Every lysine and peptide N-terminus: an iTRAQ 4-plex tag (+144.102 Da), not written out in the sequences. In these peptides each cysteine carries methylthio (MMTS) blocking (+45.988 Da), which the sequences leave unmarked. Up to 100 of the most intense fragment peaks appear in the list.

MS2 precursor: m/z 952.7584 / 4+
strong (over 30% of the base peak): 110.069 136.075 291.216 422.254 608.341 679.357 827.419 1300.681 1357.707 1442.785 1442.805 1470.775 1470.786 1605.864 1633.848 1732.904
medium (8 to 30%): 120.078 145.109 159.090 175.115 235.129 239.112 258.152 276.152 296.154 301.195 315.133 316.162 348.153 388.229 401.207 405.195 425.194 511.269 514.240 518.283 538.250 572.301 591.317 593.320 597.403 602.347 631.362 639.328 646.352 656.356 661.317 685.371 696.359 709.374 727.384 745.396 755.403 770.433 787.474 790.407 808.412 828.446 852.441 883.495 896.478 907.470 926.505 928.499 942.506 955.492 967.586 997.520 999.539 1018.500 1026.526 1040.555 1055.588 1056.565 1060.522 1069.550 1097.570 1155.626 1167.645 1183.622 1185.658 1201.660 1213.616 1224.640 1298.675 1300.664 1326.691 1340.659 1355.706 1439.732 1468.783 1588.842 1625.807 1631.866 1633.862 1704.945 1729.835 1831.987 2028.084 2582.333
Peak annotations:
- 291.216: y_1 +K
- 422.254: y_2 +M
- 608.341: y_3 +W
- 808.412: y_5 +EA
- 955.492: y_6 +F
- 1026.526: y_7 +A
- 1097.570: y_8 +A
- 1340.659: y_10 +DQ
- 1439.732: y_11 +V
- 1625.807: y_12 +W
- 276.152: b_1 +M
- 405.195: b_2 +E
- 518.283: b_3 +I
- 631.362: b_4 +L
- 787.474: b_5 +R
- 1185.658: b_9
- 593.320: b_9 2+
- 1300.664: b_10 +D
- 1357.707: b_11 +G
- 679.357: b_11 2+
- 1470.775: b_12 +L
- 1633.848: b_13 +Y
- 1732.904: b_14 +V
- 1831.987: b_15 +V
- 790.407: b_19 3+
- 591.317: y_3-NH3
- 296.154: y_3-NH3 2+
- 770.433: b_5-NH3
- 1167.645: b_9-H2O
- 727.384: b_12-NH3 2+
- 907.470: b_15-H2O 2+
- 2028.084: b_17-H2O
- 1442.785: a_12
- 1605.864: a_13
- 315.133: int(DQA)
- 425.194: int(THW)
- 110.069: immonium H
- 120.078: immonium F
- 136.075: immonium Y
- 159.090: immonium W
- 145.109: tag ion
Best hit: MEILRPVSDDGLYVVLTHWVDQAAFEAWMK
Estimated probability: 99%
Other candidates: nothing close
Modified residues: only the fixed ones
Precursor error: +16.7 ppm
Backbone bonds with an ion: 22 of 29
From protein: Antibiotic biosynthesis monooxygenase (DN052_09650, A0A2W1K2C7)
Precursor neutral mass: 3807.004 Da
Stretches of unproven order: P6-D9, L16-H18, D21-Q22, E26-A27

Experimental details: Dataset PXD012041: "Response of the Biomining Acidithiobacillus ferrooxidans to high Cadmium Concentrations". The analysed material came from Acidithiobacillus ferrooxidans ATCC 53993. Digestion protease: trypsin. Which instrument? TripleTOF 5600.